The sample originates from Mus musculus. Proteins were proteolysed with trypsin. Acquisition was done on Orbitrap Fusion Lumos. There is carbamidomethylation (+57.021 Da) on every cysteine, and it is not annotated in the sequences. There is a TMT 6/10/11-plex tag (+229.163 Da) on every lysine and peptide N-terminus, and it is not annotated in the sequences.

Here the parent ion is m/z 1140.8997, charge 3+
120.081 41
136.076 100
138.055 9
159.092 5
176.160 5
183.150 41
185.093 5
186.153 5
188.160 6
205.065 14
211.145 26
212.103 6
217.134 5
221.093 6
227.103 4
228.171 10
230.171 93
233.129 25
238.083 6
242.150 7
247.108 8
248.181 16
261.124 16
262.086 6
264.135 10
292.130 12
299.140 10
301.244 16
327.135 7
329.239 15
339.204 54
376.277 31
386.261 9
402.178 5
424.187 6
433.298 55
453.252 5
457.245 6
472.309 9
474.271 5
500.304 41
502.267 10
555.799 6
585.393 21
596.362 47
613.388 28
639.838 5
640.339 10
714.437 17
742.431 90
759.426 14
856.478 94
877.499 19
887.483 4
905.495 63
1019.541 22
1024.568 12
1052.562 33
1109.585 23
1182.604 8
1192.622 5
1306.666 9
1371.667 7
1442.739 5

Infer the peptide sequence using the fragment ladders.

Precursor m/z = 1140.8997, charge = 3+, neutral mass = 3419.677 Da.

Reading the y ions from the C-terminus, with water plus a proton (19.018) as the start:
y1 376.277: +357.259 = K(+229.16)
y2 433.298: +57.021 = G
y3 596.362: +163.064 = Y
y4 759.426: +163.064 = Y
y5 856.478: +97.052 = P
y6 1019.541: +163.063 = Y
y7 1182.604: +163.063 = Y
Last y -> MH+ (whole peptide): 2238.08 = a stretch that the mass alone does not identify

For the b series, read from the N-terminus and start from a proton (1.007):
b1 329.239: +328.232 = V with the terminal +229.16
b2 386.261: +57.022 = G
b3 500.304: +114.043 = N
b4 613.388: +113.084 = L/I
b5 742.431: +129.043 = E
b6 905.495: +163.064 = Y
b7 1052.562: +147.067 = F
b8 1109.585: +57.023 = G

Between the cleavages of b 1109.585 and y 1182.604, by the precursor mass: 1129.50 = a stretch that the mass alone does not identify

Combined: VGNLEYFG<1129.50>YYPYYGK. These steps give only the mass of each gap. Read L as L or I.

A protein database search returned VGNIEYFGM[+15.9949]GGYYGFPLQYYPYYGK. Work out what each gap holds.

M[+15.9949]GGYYGFPLQ weighs 1129.490, for the gap of 1129.50.
Calculated mass 3419.662 Da; observed 3419.677 Da.

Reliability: 99%
Labelled peaks:
120.08 → imm. F
136.08 → imm. Y
183.15 → int PL-CO
205.07 → int GM[+15.9949]
211.15 → int PL
221.09 → int GY
230.17 → tag ion
233.13 → int YP-CO
242.15 → int LQ
261.12 → int YP
262.09 → int GM[+15.9949]G
264.14 → int QY-CO
292.13 → int QY
299.14 → int YY-CO
301.24 → a1
327.14 → int YY
329.24 → b1
339.20 → int PLQ
376.28 → y1
386.26 → b2
424.19 → int YYP
433.30 → y2
472.31 → a3
500.30 → b3
502.27 → int PLQY
585.39 → a4
596.36 → y3
613.39 → b4
714.44 → a5
742.43 → b5
759.43 → y4
856.48 → y5
877.50 → a6
887.48 → b6-H2O
905.50 → b6
1019.54 → y6
1024.57 → a7
1052.56 → b7
1109.59 → b8
1182.60 → y7
1192.62 → b9-CH4SO
1306.67 → b11-CH4SO